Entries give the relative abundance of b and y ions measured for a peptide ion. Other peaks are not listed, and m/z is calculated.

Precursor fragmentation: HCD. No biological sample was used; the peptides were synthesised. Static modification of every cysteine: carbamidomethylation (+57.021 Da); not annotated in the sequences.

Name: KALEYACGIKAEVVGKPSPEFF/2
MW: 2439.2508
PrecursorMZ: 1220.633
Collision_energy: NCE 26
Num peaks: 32
313.155 45 y2+
313.223 34 b3+
442.266 120 b4+
539.250 388 y4+
605.329 119 b5+
626.282 53 y5+
676.366 171 b6+
723.335 999 y6+
836.397 120 b7+
851.430 99 y7+
859.469 161 b16++
893.419 60 b8+
907.995 85 b17++
908.451 479 y8+
951.511 281 b18++
1000.003 99 y18++
1006.503 306 b9+
1007.520 243 y9+
1064.559 418 b20++
1106.588 70 y10+
1121.067 109 y20++
1134.598 91 b10+
1138.093 655 b21++
1156.585 217 y21++
1205.635 132 b11+
1235.631 61 y11+
1306.668 124 y12+
1334.677 63 b12+
1433.746 101 b13+
1434.763 80 y13+
1532.814 94 b14+
1717.931 32 b16+

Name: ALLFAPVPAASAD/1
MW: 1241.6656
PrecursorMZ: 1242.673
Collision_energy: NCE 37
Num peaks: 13
134.045 34 y1+
185.128 800 b2+
205.082 255 y2+
292.114 116 y3+
298.213 898 b3+
363.151 168 y4+
434.188 63 y5+
445.281 146 b4+
516.318 55 b5+
531.241 999 y6+
613.371 60 b6+
630.309 36 y7+
727.362 24 y8+

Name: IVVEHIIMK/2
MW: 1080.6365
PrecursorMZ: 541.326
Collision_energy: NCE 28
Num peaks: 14
147.113 999 y1+
213.160 439 b2+
278.153 106 y2+
312.228 70 b3+
321.194 76 y5++
346.211 305 b6++
435.249 344 y7++
484.784 333 y8++
578.330 103 b5+
641.380 138 y5+
770.423 244 y6+
804.498 125 b7+
869.491 941 y7+
968.560 225 y8+

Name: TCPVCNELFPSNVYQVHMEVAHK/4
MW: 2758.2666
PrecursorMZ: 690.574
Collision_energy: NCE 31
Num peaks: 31
119.074 7 y3+++
147.113 168 y1+
262.086 353 b2+
284.172 180 y2+
355.209 122 y3+
426.213 27 y7++
454.277 95 y4+
458.207 232 b4+
475.747 20 y8++
546.940 304 y14+++
583.320 100 y5+
595.963 39 y15+++
618.237 117 b5+
621.308 133 y10++
670.843 69 y11++
714.360 178 y6+
727.864 128 y12++
732.280 129 b6+
771.380 278 y13++
819.906 999 y14++
833.403 54 y21+++
851.419 328 y7+
861.323 553 b7+
893.441 258 y15++
950.488 220 y8+
974.407 167 b8+
1078.546 118 y9+
1121.475 30 b9+
1241.609 279 y10+
1340.678 51 y11+
1638.806 23 y14+

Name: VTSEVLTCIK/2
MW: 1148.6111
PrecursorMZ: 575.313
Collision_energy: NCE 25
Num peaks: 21
147.113 57 y1+
201.123 523 b2+
260.197 21 y2+
288.155 13 b3+
367.217 11 y6++
417.198 129 b4+
420.228 87 y3+
431.739 5 y7++
475.255 86 y8++
516.266 90 b5+
521.275 268 y4+
525.779 101 y9++
629.350 38 b6+
634.359 435 y5+
730.398 8 b7+
733.428 318 y6+
862.470 167 y7+
890.429 3 b8+
949.502 999 y8+
1003.513 14 b9+
1050.550 185 y9+

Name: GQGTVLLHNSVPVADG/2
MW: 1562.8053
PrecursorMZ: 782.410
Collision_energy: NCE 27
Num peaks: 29
186.087 55 b2+
191.066 48 y2+
243.109 12 b3+
262.103 102 y3+
344.156 16 b4+
361.172 22 y4+
443.225 14 b5+
458.225 999 y5+
504.267 11 b10++
553.801 24 b11++
556.309 11 b6+
557.293 20 y6+
602.328 106 b12++
651.862 39 b13++
669.393 16 b7+
687.380 46 b14++
744.894 13 b15++
806.452 47 b8+
895.427 23 y9+
920.495 50 b9+
1007.527 99 b10+
1008.511 40 y10+
1106.595 817 b11+
1121.595 27 y11+
1203.648 7 b12+
1220.663 10 y12+
1302.716 70 b13+
1373.754 17 b14+
1378.733 22 y14+

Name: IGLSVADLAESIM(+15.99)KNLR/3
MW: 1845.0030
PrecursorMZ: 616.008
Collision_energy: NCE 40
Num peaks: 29
171.113 999 b2+
175.119 250 y1+
265.674 6 y4++
284.197 149 b3+
288.203 124 y2+
371.229 138 b4+
395.734 28 y6++
402.246 295 y3+
439.250 130 y7++
503.771 99 y8++
530.341 310 y4+
539.290 331 y9++
595.832 247 y10++
653.345 171 y11++
656.361 39 b7+
677.376 282 y5+
688.864 338 y12++
738.398 113 y13++
781.914 165 y14++
790.460 141 y6+
838.456 29 y15++
866.967 76 y16++
877.492 433 y7+
1006.535 424 y8+
1077.572 491 y9+
1190.656 145 y10+
1305.683 155 y11+
1376.720 168 y12+
1475.789 9 y13+

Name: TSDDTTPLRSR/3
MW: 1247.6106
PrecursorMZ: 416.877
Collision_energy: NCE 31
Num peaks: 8
175.119 60 y1+
189.087 130 b2+
314.698 105 y5++
365.222 90 y6++
415.746 628 y7++
473.259 598 y8++
530.773 999 y9++
574.289 840 y10++

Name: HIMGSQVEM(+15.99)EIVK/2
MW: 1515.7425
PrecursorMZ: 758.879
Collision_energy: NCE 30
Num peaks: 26
147.113 161 y1+
246.181 156 y2+
251.150 999 b2+
359.265 79 y3+
382.191 87 b3+
439.212 21 b4+
441.711 19 b8++
488.308 34 y4+
515.228 83 b9++
526.244 18 b5+
579.750 81 b10++
635.343 29 y5+
636.292 29 b11++
654.303 68 b6+
753.371 115 b7+
764.386 78 y6+
863.454 30 y7+
882.414 96 b8+
991.513 22 y8+
1078.545 26 y9+
1135.566 234 y10+
1158.492 221 b10+
1266.607 788 y11+
1271.576 116 b11+
1370.644 102 b12+
1379.691 114 y12+

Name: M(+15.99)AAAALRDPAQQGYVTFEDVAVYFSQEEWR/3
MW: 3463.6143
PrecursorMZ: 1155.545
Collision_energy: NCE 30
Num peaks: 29
175.119 249 y1+
219.080 249 b2+
290.117 146 b3+
361.154 82 b4+
361.198 190 y2+
490.241 157 y3+
556.779 77 b11++
619.283 89 y4+
620.809 123 b12++
649.320 340 b13++
730.851 132 b14++
747.342 110 y5+
780.385 67 b15++
816.403 242 b8+
834.374 395 y6+
981.442 472 y7+
984.493 122 b10+
1112.552 324 b11+
1144.506 999 y8+
1240.610 176 b12+
1243.574 537 y9+
1297.632 82 b13+
1314.611 494 y10+
1413.680 126 y11+
1460.680 82 y24++
1460.695 82 b14+
1528.707 226 y12+
1559.763 146 b15+
1657.749 90 y13+

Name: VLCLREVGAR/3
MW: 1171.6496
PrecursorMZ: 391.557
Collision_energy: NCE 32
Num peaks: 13
175.119 153 y1+
213.160 40 b2+
246.156 8 y2+
303.178 57 y3+
344.198 22 y6++
373.190 4 b3+
400.741 129 y7++
402.246 88 y4+
435.747 6 b7++
480.756 999 y8++
531.289 89 y5+
537.298 910 y9++
771.418 14 b6+